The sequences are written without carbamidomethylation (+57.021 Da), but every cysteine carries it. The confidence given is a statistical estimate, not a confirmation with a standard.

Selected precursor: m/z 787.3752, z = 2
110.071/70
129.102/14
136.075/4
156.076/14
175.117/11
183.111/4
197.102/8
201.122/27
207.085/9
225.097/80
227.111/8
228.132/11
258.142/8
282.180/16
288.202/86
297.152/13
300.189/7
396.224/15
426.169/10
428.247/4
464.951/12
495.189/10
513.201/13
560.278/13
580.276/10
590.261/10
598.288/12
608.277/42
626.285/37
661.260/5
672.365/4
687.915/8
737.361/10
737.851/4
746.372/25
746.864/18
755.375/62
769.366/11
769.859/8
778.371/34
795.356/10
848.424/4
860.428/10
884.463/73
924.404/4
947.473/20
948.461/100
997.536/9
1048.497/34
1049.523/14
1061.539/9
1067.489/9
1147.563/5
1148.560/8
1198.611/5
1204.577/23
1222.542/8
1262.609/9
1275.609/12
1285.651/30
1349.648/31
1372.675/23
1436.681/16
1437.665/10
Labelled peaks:
110.071,Imm-H
175.117,y1
183.111,int. SL-18
197.102,a2
201.122,int. SL
207.085,b2-18
225.097,b2
288.202,y2
426.169,b4
495.189,b5-18
513.201,b5
598.288,a6
608.277,b6-18
626.285,b6
661.260,int. PGLMM(ox)D
755.375,precursor-64^2
778.371,precursor-18^2
884.463,y8-64
948.461,y8
997.536,y9-64
1061.539,y9
1148.560,y10
1198.611,y11-64
1222.542,b12-64
1262.609,y11
1285.651,y12-64
1349.648,y12
1372.675,y13-64
1436.681,y13
Top candidate: HSSNSLPGLMM(ox)DLR (0.65); HSSNSLPGLM(ox)MDLR (0.35)
The doubt is over which residue is modified.
Protein match: Vacuolar protein sorting-associated protein 45 (VPS45, Q9NRW7) | Protein positions: 398-411

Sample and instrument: The sample material stems from Homo sapiens. Protease: trypsin. Frag. method: HCD.